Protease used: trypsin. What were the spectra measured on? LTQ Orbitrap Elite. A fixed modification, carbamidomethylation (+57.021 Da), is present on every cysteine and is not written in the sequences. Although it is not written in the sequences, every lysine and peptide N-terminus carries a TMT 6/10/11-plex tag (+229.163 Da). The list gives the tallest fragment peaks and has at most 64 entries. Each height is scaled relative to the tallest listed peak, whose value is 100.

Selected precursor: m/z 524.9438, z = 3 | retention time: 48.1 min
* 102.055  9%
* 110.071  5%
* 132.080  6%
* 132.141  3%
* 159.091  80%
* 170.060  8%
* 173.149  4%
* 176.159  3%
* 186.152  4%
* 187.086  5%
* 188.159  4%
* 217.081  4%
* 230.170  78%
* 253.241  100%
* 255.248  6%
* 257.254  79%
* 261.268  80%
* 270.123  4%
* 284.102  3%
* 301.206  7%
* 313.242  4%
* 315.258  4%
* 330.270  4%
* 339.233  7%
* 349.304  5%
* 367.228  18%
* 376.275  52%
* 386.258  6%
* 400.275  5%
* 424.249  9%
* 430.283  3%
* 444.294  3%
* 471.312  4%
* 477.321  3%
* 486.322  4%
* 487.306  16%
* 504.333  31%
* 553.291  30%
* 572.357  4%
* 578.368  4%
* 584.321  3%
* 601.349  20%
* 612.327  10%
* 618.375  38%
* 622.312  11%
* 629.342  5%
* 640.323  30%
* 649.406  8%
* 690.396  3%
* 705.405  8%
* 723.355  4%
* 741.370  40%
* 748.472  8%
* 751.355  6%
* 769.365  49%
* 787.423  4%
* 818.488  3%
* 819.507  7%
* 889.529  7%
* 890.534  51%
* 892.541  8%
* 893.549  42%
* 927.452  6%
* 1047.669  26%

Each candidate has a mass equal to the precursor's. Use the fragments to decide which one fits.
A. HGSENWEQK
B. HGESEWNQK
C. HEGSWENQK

Option B.

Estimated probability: 99%
Ions assigned: y1 (376.275); y2 (504.333); y3 (618.375); b1 (367.228); b2 (424.249); b3 (553.291); b4 (640.323); b5 (769.365); y2-H2O (486.322); y2-NH3 (487.306); y3-NH3 (601.349); y4-NH3 (787.423); b4-H2O (622.312); b5-H2O (751.355); a1 (339.233); a4 (612.327); a5 (741.370); Imm-E (102.055); Imm-H (110.071); Imm-W (159.091); cleaved tag (230.170)